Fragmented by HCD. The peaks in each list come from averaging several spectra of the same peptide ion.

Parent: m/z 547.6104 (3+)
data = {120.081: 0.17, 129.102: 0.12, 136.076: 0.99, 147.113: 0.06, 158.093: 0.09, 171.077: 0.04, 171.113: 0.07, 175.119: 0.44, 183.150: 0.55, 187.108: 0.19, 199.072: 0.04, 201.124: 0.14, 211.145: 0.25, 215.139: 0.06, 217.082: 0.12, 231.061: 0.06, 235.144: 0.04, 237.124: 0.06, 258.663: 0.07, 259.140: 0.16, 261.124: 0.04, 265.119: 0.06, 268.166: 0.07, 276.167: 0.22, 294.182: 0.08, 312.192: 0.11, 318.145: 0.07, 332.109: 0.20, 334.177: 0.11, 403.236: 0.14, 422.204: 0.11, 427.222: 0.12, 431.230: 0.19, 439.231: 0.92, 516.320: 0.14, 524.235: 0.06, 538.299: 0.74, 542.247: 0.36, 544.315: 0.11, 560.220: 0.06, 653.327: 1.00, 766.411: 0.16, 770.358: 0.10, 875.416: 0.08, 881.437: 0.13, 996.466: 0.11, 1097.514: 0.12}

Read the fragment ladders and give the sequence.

Precursor (3+) at m/z 547.6104: neutral mass 1639.809 Da.

Reading the y ions from the C-terminus, with water plus a proton (19.018) as the start:
y1 175.119: +156.101 = R
y2 276.167: +101.048 = T
y3 439.231: +163.064 = Y
y4 538.299: +99.068 = V
y5 653.327: +115.028 = D
y6 766.411: +113.084 = L/I
y7 881.437: +115.026 = D
y8 996.466: +115.029 = D
y9 1097.514: +101.048 = T
Gap from the last y ion to MH+: 543.30 = a gap, not read here

From a start of one proton (1.007), the b ions read from the N-terminal end:
b2 171.113: +170.106 = a gap that fits A + V, or G + L/I (order open)
b3 334.177: +163.064 = Y
b4 431.230: +97.053 = P
b5 544.315: +113.085 = L/I
b? 875.416: +331.101 = a gap, not read here

Together the steps give (170.106 Da)YPLTDDLDVYTR, with each open stretch written as its mass. Mass does not tell L from I, so L stands for either.

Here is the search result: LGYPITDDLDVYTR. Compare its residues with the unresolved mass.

LG accounts for the 170.106 gap (calc. 170.106).
The peptide's calculated mass is 1639.809 Da.

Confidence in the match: high
Matched peaks:
Y immonium 136.076
y1-NH3 158.093
b2 171.113
y1 175.119
PI-CO internal 183.150
TD-H2O internal 199.072
PI internal 211.145
IT internal 215.139
TD internal 217.082
DD internal 231.061
YT-CO internal 237.124
y2-NH3 259.140
YP internal 261.124
YT internal 265.119
y2 276.167
PIT-H2O internal 294.182
PIT internal 312.192
GYP internal 318.145
TDD internal 332.109
b3 334.177
a4 403.236
y3-NH3 422.204
PITD internal 427.222
b4 431.230
y3 439.231
a5 516.320
y4 538.299
PITDD internal 542.247
b5 544.315
y5 653.327
y6 766.411
b8 875.416
y7 881.437
y8 996.466
y9 1097.514